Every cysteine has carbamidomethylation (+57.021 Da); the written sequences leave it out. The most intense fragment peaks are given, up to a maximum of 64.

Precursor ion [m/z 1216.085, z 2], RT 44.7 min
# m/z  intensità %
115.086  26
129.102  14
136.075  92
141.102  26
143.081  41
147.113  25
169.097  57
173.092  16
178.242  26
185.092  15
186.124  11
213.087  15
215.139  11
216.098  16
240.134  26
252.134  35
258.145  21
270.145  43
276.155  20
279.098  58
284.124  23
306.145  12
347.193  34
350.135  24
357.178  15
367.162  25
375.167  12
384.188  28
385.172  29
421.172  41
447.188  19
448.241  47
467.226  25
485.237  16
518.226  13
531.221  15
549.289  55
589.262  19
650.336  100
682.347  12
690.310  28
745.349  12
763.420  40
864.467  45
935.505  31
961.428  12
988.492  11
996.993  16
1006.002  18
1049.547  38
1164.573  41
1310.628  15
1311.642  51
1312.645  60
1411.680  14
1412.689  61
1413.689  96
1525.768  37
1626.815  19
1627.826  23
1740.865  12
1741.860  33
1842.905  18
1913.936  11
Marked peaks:
mz,ion
147.113,y1 +K
276.155,y2 +E
347.193,y3 +A
448.241,y4 +T
549.289,y5 +T
650.336,y6 +T
763.420,y7 +I
864.467,y8 +T
935.505,y9 +A
1049.547,y10 +N
1164.573,y11 +D
1311.642,y12 +F
1412.689,y13 +T
1525.768,y14 +L
1626.815,y15 +T
1741.860,y16 +N[Deamidated]
1842.905,y17 +T
1913.936,y18 +A
1006.002,y19^2 +P
143.081,b2 +AA
306.145,b3 +Y
421.172,b4 +D
518.226,b5 +P
589.262,b6 +A
690.310,b7 +T
129.102,y1-H2O
258.145,y2-H2O
996.993,y19-H2O^2
115.086,a2
141.102,internal PA-CO
169.097,internal PA
173.092,internal AT
185.092,internal DP-CO
213.087,internal DP
215.139,internal TL
252.134,internal PAT-H2O
270.145,internal PAT
279.098,internal YD
284.124,internal DPA
350.135,internal AYD
385.172,internal DPAT
447.188,internal AYDP
136.075,immonium Y
1312.645,y12 isotope
1413.689,y13 isotope
1627.826,y15 isotope
Potential peptides:
1. AAYDPATN[Deamidated]TLTFDNATITTTAEK (prob. 80%)
2. AAYDPATNTLTFDNATITTTAEK with an M+1 precursor (prob. 10%)
A deamidated peptide is hard to tell from a heavier isotope of the unmodified one.
Precursor neutral mass: 2430.155 Da

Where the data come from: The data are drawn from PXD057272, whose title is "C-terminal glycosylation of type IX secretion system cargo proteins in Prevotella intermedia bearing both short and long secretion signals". Organism of origin: Prevotella intermedia ATCC 25611 = DSM 20706. Recorded for this sample: strain: ATCC 25611; medium: brain-heart infusion and tryptic soy broth with hemin, vitamin K and cysteine; time: 24 h growth. Protease: trypsin. Run on Orbitrap Fusion Lumos.